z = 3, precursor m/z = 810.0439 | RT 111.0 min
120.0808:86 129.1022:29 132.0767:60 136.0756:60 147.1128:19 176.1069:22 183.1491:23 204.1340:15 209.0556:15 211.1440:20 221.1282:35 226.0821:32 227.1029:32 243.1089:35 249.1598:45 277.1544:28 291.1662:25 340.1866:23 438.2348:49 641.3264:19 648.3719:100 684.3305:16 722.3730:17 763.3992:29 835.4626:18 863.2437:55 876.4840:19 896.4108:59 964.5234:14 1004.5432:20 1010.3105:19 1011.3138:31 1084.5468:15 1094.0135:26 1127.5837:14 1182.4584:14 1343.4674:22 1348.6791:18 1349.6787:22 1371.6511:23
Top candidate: NQEDDLTETNLEQIDPIFGSK with a sodium ion in place of a proton (+21.982 Da); the site is not settled
Posterior probability: 40%
Could also be: anything else [60%]
Neutral mass: 2427.110 Da
Explained peaks:
648.3719	y6
120.0808	imm F
438.2348	y4
243.1089	b2
226.0821	b2-NH3
763.3992	y7
129.1022	y1-H2O
291.1662	y3
1004.5432	y9
147.1128	y1
876.4840	y8
722.3730	y13-H2O^2
1182.4584	b10

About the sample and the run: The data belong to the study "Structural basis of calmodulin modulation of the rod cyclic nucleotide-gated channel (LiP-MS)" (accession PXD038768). The sample was obtained from Bos taurus. The sample: material: rod outer segment membranes. Digest: trypsin. Instrument and fragmentation method: Orbitrap Exploris 480, HCD.